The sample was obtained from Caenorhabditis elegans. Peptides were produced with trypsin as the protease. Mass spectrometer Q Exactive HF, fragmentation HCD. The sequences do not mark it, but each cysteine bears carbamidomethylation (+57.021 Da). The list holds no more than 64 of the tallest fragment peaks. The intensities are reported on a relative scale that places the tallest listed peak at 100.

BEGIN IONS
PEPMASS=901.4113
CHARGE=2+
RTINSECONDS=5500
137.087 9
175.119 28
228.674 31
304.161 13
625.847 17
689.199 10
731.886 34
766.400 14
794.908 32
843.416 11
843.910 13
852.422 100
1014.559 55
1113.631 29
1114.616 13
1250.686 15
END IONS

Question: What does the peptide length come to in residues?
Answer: Residue count: 15.

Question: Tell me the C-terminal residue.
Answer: Arginine, R.

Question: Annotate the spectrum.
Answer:
y1: 175.119
y2: 304.161
y10^2+: 625.847
b6: 689.199
y12^2+: 731.886
y13-H3PO4^2+: 766.400
y14-H3PO4^2+: 794.908
p-H3PO4^2+: 852.422
y8: 1014.559
y9: 1113.631
y10: 1250.686

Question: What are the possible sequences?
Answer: {"DGS[Phospho]PDHVDQIQIIER": "near certain, 99%"}

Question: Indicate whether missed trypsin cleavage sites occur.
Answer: No, none.

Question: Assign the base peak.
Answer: m/z 852.422: p-H3PO4^2+, the whole peptide after loss of phosphoric acid.